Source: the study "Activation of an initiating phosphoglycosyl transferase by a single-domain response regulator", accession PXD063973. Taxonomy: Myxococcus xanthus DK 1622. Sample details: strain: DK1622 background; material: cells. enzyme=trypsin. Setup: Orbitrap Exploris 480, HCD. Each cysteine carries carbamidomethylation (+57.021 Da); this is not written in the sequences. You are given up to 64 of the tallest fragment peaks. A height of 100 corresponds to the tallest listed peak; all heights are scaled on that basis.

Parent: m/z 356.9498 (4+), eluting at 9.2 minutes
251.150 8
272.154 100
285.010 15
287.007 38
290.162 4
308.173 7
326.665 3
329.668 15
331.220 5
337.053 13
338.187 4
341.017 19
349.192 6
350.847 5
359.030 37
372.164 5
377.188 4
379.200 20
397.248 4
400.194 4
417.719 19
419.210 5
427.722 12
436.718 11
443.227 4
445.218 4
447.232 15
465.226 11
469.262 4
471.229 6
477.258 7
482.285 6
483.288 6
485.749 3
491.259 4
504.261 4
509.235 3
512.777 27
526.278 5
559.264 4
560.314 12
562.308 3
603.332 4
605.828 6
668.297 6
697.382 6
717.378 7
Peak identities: 603.332 (y4), 717.378 (y5 +N), 427.722 (y6++ +H), 477.258 (y7++ +V), 512.777 (y8++ +A), 562.308 (y9++ +V), 605.828 (y10++ +S), 419.210 (y6-NH3++), 504.261 (y8-NH3++)
Proposed peptide: TLSVAVHNHYKR (90%)
Error: +1.2 ppm | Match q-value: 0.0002 | From protein: ATP-dependent Clp protease ATP-binding subunit ClpX (clpX, Q9X5N1) | Species: Myxococcus xanthus | Order not shown by the fragments: T1-L2, H9-R12